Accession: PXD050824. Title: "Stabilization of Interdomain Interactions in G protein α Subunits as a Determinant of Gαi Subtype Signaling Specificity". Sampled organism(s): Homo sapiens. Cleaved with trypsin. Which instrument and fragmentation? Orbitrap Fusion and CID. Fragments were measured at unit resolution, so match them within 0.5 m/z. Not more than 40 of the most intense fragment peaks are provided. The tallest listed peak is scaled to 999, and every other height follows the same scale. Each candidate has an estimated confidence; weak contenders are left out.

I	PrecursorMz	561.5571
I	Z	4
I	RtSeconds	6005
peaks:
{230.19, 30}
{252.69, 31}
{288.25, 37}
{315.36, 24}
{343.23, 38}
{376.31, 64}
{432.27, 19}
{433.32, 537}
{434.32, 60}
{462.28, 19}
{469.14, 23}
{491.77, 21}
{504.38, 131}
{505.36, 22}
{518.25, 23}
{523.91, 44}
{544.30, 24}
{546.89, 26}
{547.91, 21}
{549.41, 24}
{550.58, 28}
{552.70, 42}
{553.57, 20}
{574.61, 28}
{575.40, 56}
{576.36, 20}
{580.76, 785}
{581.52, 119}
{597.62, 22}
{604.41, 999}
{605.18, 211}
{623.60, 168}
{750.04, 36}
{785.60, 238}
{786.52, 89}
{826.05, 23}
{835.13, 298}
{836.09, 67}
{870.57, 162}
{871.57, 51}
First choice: (tmt)-ELFQTPGHTEEAVAAGK(tmt)
How sure: 90%
PTMs: a TMT 6/10/11-plex tag on the N-terminus and a TMT 6/10/11-plex tag on K17 | Formula: C94[13C]8H161N23[15N]2O31 | Calculated mass: 2242.1999 Da | Error: -0.3 ppm | Cleavages seen: 6 of 16 | From protein: Proliferation marker protein Ki-67 (MKI67, P46013) | Position in protein: 1351-1367 | Species: Homo sapiens
Interpreted peaks: {"376.31": "y1 +K(tmt)", "433.32": "y2 +G", "504.38": "y3 +A", "252.69": "y3++", "575.40": "y4 +A", "288.25": "y4++", "750.04": "b11++", "785.60": "b12++ +A", "835.13": "b13++ +V", "870.57": "b14++ +A", "434.32": "y2 isotope", "505.36": "y3 isotope", "576.36": "y4 isotope"}